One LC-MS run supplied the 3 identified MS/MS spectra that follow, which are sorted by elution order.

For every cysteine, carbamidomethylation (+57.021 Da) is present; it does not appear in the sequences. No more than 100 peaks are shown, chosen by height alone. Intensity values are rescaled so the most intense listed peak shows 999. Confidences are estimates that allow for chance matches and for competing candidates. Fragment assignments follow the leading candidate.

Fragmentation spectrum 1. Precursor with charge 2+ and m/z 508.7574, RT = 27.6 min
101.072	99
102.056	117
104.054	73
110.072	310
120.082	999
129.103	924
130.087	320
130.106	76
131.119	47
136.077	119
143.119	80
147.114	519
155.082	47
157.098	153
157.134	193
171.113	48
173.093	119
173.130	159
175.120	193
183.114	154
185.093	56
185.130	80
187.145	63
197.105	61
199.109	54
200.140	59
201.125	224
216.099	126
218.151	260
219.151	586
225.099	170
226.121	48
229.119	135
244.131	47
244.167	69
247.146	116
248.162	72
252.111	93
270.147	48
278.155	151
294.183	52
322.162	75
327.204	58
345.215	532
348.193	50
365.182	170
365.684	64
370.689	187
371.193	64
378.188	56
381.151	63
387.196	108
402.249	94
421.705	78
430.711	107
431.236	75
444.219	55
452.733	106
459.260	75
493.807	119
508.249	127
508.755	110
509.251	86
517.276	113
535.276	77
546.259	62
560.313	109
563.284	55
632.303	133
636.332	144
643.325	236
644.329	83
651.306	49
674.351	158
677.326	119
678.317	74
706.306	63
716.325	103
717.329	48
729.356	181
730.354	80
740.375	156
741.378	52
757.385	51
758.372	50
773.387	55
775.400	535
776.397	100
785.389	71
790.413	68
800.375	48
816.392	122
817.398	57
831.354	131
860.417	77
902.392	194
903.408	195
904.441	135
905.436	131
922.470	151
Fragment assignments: [(101.07, "Q immonium"), (173.13, "a_2"), (175.12, "y_1"), (183.11, "b_2-H2O"), (201.13, "b_2"), (270.15, "b_3-H2O"), (365.18, "y_6(2+)"), (365.68, "y_6(2+) M+1"), (402.25, "y_3"), (508.76, "precursor(2+)"), (509.25, "precursor(2+) M+1"), (517.28, "y_4"), (632.30, "y_5"), (729.36, "y_6"), (730.35, "y_6 M+1"), (816.39, "y_7"), (817.40, "y_7 M+1")]
Best match: LSSPDDVQR (confidence 0.90)
Mods: none
Protein: Gcn1p (GCN1, A0A1D8PIR2)
Residues the ladder does not order: L1-S2, V7-Q8

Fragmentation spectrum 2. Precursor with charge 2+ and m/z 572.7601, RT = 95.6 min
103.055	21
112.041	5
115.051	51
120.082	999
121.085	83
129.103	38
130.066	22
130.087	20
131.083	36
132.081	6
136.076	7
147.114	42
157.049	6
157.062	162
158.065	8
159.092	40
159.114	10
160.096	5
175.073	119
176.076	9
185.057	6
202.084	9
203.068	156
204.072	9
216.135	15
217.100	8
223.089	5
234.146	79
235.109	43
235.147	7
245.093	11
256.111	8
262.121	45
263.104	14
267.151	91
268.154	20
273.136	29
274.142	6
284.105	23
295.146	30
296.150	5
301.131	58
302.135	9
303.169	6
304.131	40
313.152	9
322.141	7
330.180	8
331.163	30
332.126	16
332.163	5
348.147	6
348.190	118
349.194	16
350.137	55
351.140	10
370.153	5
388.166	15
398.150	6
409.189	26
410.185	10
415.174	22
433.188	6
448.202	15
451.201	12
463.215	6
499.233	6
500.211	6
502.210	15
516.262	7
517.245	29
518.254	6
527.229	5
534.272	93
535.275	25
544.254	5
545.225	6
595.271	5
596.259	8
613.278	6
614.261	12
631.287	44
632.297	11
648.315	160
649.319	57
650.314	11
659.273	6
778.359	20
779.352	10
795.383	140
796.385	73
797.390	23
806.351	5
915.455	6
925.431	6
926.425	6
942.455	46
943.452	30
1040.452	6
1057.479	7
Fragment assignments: [(120.08, "F immonium"), (121.09, "F immonium M+1"), (129.10, "y_1-H2O"), (130.09, "y_1-NH3"), (147.11, "y_1"), (159.09, "W immonium"), (160.10, "W immonium M+1"), (175.07, "a_2"), (176.08, "a_2 M+1"), (185.06, "b_2-H2O"), (202.08, "NS internal"), (203.07, "b_2"), (204.07, "b_2 M+1"), (216.14, "y_2-H2O"), (234.15, "y_2"), (235.11, "DF-CO internal"), (235.15, "y_2 M+1"), (262.12, "FN internal"), (263.10, "DF internal"), (267.15, "FF-CO internal"), (268.15, "FF-CO internal M+1"), (273.14, "NW-CO internal"), (274.14, "NW-CO internal M+1"), (295.15, "FF internal"), (296.15, "FF internal M+1"), (301.13, "NW internal"), (302.14, "NW internal M+1"), (322.14, "a_3"), (330.18, "y_3-H2O"), (331.16, "y_3-NH3"), (332.13, "b_3-H2O"), (332.16, "y_3-NH3 M+1"), (348.19, "y_3"), (349.19, "y_3 M+1"), (350.14, "b_3"), (351.14, "b_3 M+1"), (370.15, "WNS-H2O internal"), (388.17, "WNS internal"), (409.19, "FFN internal"), (415.17, "NWN internal"), (448.20, "FNW internal"), (463.22, "y_7-NH3(2+)"), (502.21, "NWNS internal"), (516.26, "y_4-H2O"), (517.25, "y_4-NH3"), (534.27, "y_4"), (535.28, "y_4 M+1"), (595.27, "FFNW internal"), (631.29, "y_5-NH3"), (648.32, "y_5"), (649.32, "y_5 M+1"), (778.36, "y_6-NH3"), (795.38, "y_6"), (796.39, "y_6 M+1"), (797.39, "y_6 M+2"), (925.43, "y_7-NH3"), (942.46, "y_7"), (943.45, "y_7 M+1"), (1040.45, "y_8-NH3"), (1057.48, "y_8")]
Best match: SDFFNWNSK (confidence 0.99)
Mods: none
Residues the ladder does not order: none

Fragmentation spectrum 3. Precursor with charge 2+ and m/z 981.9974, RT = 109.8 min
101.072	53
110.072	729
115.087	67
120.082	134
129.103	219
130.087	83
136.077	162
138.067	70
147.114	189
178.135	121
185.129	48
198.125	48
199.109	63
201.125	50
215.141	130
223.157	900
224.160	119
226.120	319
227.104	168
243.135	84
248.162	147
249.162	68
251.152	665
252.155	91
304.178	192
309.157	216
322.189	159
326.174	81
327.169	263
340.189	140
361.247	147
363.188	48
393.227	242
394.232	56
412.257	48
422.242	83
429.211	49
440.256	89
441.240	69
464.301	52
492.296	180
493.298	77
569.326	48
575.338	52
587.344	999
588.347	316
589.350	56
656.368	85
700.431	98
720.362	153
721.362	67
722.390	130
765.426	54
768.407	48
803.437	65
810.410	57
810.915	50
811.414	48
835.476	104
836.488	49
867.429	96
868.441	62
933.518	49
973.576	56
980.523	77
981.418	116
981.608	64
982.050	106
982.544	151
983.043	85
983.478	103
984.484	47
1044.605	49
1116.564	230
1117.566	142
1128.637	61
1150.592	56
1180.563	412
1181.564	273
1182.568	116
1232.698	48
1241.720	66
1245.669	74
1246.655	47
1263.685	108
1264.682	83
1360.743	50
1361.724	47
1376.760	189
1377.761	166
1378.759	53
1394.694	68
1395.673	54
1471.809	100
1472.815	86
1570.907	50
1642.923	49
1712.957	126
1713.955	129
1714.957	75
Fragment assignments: [(101.07, "Q immonium"), (120.08, "F immonium"), (129.10, "y_1-H2O"), (130.09, "y_1-NH3"), (147.11, "y_1"), (215.14, "a_2"), (243.14, "b_2"), (326.17, "b_3-H2O"), (363.19, "y_3"), (441.24, "b_4"), (656.37, "y_6-CH4SO"), (720.36, "y_6"), (721.36, "y_6 M+1"), (765.43, "b_7-H2O"), (803.44, "y_7-CH4SO"), (810.41, "y_14(2+)"), (810.92, "y_14(2+) M+1"), (811.41, "y_14(2+) M+2"), (867.43, "y_7"), (1116.56, "y_10-CH4SO"), (1117.57, "y_10-CH4SO M+1"), (1180.56, "y_10"), (1181.56, "y_10 M+1"), (1182.57, "y_10 M+2"), (1394.69, "y_12")]
Best match: ELTPQTLPTDFPLM[Oxidation]SEK (confidence 0.99)
Mods: oxidation on M14
Protein: Fesur1p (FESUR1, Q5ADP7)
Residues the ladder does not order: E1-L2, T6-L7, P8-D10, P12-M14, S15-E16

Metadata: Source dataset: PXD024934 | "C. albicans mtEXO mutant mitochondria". Organism(s): Candida albicans. The study examines how loss of the main mitochondrial RNA-degrading complex (mtEXO) changes the mitochondrial proteome of Candida albicans. Proteins from mitochondria isolated from mutant and control strains were compared by LC-MS/MS. Recorded for this sample: material: isolated mitochondria; extract: FASP trypsin digest. The protein sample was treated with trypsin for digestion. Spectra were acquired by HCD fragmentation; the instrument was LTQ Orbitrap Elite.